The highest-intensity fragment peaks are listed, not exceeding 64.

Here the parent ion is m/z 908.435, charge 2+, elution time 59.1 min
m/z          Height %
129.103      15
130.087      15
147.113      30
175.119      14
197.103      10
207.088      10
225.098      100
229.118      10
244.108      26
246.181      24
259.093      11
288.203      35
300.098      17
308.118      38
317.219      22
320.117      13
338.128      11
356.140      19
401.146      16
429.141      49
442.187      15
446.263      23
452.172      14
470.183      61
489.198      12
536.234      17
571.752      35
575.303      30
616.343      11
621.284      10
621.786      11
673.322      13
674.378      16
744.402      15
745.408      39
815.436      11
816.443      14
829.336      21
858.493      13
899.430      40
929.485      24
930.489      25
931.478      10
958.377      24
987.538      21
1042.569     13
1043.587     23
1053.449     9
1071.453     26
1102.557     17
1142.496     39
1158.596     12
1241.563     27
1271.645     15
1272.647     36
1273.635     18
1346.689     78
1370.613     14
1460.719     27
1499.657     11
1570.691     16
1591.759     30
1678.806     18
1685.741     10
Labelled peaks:
- 147.113: y1
- 246.181: y2
- 317.219: y3
- 446.263: y4
- 575.303: y5
- 674.378: y6
- 745.408: y7
- 858.493: y8
- 987.538: y9
- 1102.557: y10
- 1346.689: y12
- 1460.719: y13
- 1591.759: y14
- 1678.806: y15
- 225.098: b2
- 356.140: b3
- 470.183: b4
- 829.336: b7
- 958.377: b8
- 1071.453: b9
- 536.234: b9^2
- 1142.496: b10
- 571.752: b10^2
- 1241.563: b11
- 621.284: b11^2
- 1370.613: b12
- 1499.657: b13
- 1570.691: b14
- 129.103: y1-H2O
- 130.087: y1-NH3
- 207.088: b2-H2O
- 338.128: b3-H2O
- 452.172: b4-H2O
- 1053.449: b9-H2O
- 197.103: a2
- 442.187: a4
- 899.430: p-H2O^2
- 229.118: int. VE
- 259.093: int. EE
- 489.198: int. PFDE
- 673.322: int. PFDEIA
- 621.786: b11^2 isotope
Proposed peptide: HSMNPFDEIAVEEAVK
Match confidence: secure, 99%
Formula: C79H122N20O27S
Theoretical neutral mass: 1814.8509 Da
Matched intensity: 69%
Taxon: Drosophila melanogaster
Neutral mass: 1814.855 Da
Order taken from the database: P5-F6

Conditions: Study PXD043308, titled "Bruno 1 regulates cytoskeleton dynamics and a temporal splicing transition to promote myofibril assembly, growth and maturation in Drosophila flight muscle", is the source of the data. Species: Drosophila melanogaster. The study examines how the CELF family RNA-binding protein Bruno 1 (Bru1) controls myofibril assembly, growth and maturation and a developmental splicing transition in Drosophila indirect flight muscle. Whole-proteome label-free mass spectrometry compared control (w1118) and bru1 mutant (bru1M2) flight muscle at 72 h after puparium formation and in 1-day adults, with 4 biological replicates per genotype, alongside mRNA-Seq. Experimental condition: material: flight muscle. Digestion was done with trypsin. Instrument = Q Exactive HF; fragmentation = HCD.